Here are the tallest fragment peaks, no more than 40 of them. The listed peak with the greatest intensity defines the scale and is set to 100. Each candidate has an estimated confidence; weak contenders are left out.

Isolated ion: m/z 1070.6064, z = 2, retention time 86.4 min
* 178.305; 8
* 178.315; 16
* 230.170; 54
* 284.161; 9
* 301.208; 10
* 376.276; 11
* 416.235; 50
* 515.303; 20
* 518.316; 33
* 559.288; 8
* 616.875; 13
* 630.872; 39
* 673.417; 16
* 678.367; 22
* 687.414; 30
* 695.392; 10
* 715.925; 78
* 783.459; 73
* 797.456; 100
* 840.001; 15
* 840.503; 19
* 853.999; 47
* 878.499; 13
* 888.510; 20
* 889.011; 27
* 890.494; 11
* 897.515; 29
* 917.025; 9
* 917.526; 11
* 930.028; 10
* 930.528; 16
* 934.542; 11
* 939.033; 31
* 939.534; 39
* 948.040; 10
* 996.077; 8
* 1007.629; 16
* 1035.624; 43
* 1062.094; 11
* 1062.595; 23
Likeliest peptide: [TMT6plex]-ADVYK[TMT6plex]PQLGYISTLN
Probability correct: 0.99
Lower-ranked matches: nothing close
Mods: a TMT 6/10/11-plex tag on the N-terminus and a TMT 6/10/11-plex tag on K5 | Elemental formula: C93[13C]8H160N20[15N]2O28 | Monoisotopic mass: 2139.1982 Da | Mass error: +0.0 ppm | Bond coverage: 12 of 14 | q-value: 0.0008 | Specificity: one end was not made by the enzyme
Explained peaks: 301.21: b1; 416.24: b2; 515.30: b3; 678.37: b4; 1035.62: b5; 630.87: b7++; 687.41: b8++; 715.93: b9++; 797.46: b10++; 854.00: b11++; 897.52: b12++; 948.04: b13++; 888.51: b12-H2O++; 939.03: b13-H2O++; 939.53: b13-NH3++; 996.08: b14-NH3++; 1007.63: a5; 1062.09: precursor-NH3++; 559.29: int. PQLGY; 230.17: tag ion; 889.01: b12-H2O++ isotope; 1062.60: precursor-NH3++ isotope

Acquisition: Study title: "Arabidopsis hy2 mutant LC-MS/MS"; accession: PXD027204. Sampled organism(s): Arabidopsis thaliana. Sample conditions: strain: Col-4; material: seedlings; genotype: wild type; medium: half-strength Murashige and Skoog, 1% sucrose, agar; fraction: 5. The enzyme used for digestion was trypsin. The instrument in this experiment was Orbitrap Fusion Lumos; ions were fragmented by HCD.